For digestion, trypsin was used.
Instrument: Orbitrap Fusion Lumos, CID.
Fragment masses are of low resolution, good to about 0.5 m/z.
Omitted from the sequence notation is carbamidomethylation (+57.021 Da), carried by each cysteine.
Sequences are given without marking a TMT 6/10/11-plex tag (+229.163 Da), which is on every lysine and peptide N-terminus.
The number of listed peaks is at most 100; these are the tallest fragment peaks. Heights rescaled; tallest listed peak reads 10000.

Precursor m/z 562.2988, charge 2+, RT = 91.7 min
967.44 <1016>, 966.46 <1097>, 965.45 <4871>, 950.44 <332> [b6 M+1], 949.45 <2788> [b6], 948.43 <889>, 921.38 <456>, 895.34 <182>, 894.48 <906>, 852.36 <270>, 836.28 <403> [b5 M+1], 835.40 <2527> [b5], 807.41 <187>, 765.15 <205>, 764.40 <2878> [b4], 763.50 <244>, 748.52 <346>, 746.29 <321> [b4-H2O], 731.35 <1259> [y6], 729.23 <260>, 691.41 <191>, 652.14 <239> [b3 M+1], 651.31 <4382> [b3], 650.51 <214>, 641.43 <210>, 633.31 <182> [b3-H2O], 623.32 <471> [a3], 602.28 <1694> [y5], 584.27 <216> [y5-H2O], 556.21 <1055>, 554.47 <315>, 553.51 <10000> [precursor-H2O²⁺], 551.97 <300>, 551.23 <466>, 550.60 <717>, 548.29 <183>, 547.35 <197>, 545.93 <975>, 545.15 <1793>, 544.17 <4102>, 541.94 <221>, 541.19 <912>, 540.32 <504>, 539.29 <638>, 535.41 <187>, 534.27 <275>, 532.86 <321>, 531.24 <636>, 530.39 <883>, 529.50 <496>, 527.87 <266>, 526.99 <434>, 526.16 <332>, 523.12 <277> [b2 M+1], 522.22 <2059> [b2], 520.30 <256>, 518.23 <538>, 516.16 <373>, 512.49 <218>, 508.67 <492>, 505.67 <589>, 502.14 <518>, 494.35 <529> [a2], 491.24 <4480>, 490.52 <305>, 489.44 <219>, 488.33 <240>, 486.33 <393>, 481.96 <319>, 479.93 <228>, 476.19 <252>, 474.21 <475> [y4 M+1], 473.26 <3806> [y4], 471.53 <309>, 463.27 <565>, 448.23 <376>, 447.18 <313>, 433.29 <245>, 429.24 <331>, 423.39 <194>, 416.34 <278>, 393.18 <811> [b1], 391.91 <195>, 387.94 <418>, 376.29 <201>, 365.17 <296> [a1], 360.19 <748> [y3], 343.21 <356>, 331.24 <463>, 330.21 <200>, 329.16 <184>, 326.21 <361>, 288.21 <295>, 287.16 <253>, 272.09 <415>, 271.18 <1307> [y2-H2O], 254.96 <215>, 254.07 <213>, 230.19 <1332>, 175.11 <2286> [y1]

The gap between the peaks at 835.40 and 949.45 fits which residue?
Between the peaks lies a gap of 114.05, matching asparagine (N), for which the residue mass is 114.04.

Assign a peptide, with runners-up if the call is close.
YEEIANR (99%)

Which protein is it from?
Keratin, type II cytoskeletal 8 (Krt8, Q10758), residues 267 to 273 (not unique: other genes encoding it, 3).

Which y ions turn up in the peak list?
y1, y3, y4, y5 and y6.